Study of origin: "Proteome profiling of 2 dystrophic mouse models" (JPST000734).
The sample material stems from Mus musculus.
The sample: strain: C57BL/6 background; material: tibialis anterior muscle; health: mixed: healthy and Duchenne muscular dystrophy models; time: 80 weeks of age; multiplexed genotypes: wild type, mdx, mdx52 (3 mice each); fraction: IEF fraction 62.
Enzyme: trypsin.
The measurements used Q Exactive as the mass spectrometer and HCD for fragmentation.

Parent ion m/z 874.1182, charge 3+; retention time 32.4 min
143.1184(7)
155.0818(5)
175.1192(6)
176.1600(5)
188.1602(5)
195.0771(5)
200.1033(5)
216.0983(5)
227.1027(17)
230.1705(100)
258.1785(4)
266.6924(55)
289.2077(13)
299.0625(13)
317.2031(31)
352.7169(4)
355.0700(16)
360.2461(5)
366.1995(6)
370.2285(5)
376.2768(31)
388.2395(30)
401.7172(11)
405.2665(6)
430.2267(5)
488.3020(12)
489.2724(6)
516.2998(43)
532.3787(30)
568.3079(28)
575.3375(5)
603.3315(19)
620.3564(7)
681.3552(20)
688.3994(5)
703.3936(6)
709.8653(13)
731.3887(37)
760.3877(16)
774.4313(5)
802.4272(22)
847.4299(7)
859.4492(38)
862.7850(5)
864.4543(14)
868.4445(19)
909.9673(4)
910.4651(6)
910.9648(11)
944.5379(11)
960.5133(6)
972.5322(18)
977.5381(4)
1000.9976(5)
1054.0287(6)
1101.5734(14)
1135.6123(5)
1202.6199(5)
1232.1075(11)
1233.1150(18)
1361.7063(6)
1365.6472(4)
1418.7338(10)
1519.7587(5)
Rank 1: [+229.1629]-SAQSQAGLETGPESALC[+57.0215]GDRK[+229.1629], 0.99
Mods: a TMT 6/10/11-plex tag on the N-terminus, carbamidomethylation on C17 and a TMT 6/10/11-plex tag on K21; Monoisotopic mass: 2619.3328 Da; Precursor error: -0.0 ppm; Share of listed intensity explained: 84%; Bond coverage: 17 of 20; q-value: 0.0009; Protein: Consortin (Cnst, Q8CBC4); Residues: 481-501; Protein's organism: Mus musculus; Measured neutral mass: 2619.333 Da; Residues whose order the peaks leave open: P12-E13, S14-A15, G18-D19
Assigned peaks:
m/z 155.0818: GP internal
m/z 200.1033: AQ internal
m/z 216.0983: QS internal
m/z 227.1027: PE internal
m/z 230.1705: cleaved tag
m/z 258.1785: y2-NH3++
m/z 266.6924: y2++
m/z 289.2077: a1
m/z 317.2031: b1
m/z 352.7169: y4++
m/z 360.2461: a2
m/z 370.2285: b2-H2O
m/z 376.2768: y1
m/z 388.2395: b2
m/z 488.3020: a3
m/z 489.2724: y6++
m/z 516.2998: b3
m/z 532.3787: y2
m/z 568.3079: y8++
m/z 575.3375: a4
m/z 603.3315: b4
m/z 681.3552: y10++
m/z 703.3936: a5
m/z 709.8653: y11++
m/z 731.3887: b5
m/z 760.3877: y12++
m/z 774.4313: a6
m/z 802.4272: b6
m/z 847.4299: y5-NH3
m/z 859.4492: b7
m/z 864.4543: y5
m/z 868.4445: prec-NH3+++
m/z 909.9673: y15++
m/z 910.4651: y15++ iso1
m/z 910.9648: y15++ iso2
m/z 944.5379: a8
m/z 960.5133: y6-NH3
m/z 972.5322: b8
m/z 977.5381: y6
m/z 1000.9976: y17-NH3++
m/z 1101.5734: b9
m/z 1135.6123: y8
m/z 1202.6199: b10
m/z 1361.7063: y10
m/z 1418.7338: y11